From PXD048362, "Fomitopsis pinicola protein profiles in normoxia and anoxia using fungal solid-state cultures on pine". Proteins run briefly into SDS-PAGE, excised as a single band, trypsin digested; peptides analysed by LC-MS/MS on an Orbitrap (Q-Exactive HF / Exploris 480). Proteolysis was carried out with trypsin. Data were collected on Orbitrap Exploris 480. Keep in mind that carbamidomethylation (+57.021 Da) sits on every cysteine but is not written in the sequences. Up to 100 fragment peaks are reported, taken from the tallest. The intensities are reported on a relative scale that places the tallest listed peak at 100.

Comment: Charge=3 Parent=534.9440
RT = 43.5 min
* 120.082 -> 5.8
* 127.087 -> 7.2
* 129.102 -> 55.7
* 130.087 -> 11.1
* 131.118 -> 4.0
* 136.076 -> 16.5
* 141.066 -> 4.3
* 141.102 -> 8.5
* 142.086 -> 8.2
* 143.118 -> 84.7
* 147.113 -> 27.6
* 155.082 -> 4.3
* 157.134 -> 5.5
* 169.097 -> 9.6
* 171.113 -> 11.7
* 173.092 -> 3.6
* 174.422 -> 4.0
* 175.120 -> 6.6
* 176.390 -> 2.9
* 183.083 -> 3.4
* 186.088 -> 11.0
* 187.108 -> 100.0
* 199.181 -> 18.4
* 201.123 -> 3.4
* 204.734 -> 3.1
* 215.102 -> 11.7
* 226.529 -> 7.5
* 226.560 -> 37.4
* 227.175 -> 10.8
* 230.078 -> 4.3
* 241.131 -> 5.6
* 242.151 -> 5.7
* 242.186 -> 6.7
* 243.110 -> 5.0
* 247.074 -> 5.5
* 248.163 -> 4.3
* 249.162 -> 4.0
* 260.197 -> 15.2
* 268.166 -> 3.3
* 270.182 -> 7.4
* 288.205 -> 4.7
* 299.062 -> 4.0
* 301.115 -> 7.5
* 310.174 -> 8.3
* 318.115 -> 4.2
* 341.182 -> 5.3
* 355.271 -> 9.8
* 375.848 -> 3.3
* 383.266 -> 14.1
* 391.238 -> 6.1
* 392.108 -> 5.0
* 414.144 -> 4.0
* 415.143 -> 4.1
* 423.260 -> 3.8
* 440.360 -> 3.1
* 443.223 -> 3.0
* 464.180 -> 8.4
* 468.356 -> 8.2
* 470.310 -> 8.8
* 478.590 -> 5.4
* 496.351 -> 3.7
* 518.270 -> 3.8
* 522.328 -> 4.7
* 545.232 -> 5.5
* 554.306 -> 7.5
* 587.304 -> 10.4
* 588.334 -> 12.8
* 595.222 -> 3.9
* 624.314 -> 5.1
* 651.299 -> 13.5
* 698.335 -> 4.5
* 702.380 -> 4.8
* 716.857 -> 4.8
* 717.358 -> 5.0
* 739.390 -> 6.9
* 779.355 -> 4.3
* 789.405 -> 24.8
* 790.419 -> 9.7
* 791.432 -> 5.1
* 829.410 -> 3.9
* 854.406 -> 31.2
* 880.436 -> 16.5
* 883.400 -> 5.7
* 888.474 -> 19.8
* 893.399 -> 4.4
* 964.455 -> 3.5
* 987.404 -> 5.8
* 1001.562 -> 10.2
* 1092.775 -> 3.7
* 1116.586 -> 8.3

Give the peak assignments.
y1 +K 147.113, y2 +T 248.163, y5 +PDK 588.334, y6 +N 702.380, y7 +S 789.405, y8 +V 888.474, y9 +L 1001.562, y10 +D 1116.586, y11++ +M 624.314, y14++ +GGA 716.857, b2 +GI 171.113, y1-H2O 129.102, y1-NH3 130.087, a2 143.118, int(GGA) 186.088, int(PDK) 341.182, y14++ 13C 717.358

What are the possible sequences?
GIGGAMDLVSNPDKTK
Match probability: 99%
Likely co-fragmented peptide: IKLLIQNQDEM[Oxidation]IK (3+), giving b2 242.186, y2 260.197, b3 355.271, b4 468.356, y5 651.299, y6 779.355, y7 893.399